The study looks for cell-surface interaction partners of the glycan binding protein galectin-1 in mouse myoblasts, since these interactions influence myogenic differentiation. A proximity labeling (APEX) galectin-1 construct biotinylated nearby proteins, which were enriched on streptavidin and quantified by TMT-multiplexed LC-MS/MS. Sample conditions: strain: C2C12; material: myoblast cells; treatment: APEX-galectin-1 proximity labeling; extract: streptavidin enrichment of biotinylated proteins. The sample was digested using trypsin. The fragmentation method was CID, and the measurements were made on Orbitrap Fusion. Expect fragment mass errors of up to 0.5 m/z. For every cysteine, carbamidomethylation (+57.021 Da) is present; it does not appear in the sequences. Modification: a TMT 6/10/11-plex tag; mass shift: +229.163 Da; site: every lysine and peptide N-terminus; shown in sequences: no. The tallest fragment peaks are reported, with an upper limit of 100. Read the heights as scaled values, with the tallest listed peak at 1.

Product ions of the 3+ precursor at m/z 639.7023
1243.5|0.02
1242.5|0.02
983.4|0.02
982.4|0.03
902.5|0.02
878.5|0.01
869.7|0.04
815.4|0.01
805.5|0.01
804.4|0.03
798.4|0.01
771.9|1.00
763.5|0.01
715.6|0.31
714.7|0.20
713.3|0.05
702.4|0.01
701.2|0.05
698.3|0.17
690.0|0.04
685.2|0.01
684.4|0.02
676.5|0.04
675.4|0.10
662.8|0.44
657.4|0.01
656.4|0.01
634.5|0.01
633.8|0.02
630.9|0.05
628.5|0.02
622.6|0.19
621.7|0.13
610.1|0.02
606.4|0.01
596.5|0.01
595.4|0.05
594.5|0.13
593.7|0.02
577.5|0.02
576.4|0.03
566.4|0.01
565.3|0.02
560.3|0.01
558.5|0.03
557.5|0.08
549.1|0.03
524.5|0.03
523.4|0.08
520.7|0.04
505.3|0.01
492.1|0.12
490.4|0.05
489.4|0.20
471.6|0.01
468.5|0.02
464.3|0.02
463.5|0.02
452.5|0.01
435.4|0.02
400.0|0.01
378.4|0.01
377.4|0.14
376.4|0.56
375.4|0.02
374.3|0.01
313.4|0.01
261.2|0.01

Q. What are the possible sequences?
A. QPETLAIMEWLK
Confidence: 99%

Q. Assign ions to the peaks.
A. 376.4 = y1, 377.4 = y1 M+1, 489.4 = y2, 490.4 = y2 M+1, 492.1 = b7^2+, 557.5 = b8^2+, 621.7 = b9^2+, 675.4 = y3, 676.5 = y3 M+1, 714.7 = b10^2+, 771.9 = b11^2+, 804.4 = y4, 805.5 = y4 M+1, 869.7 = b6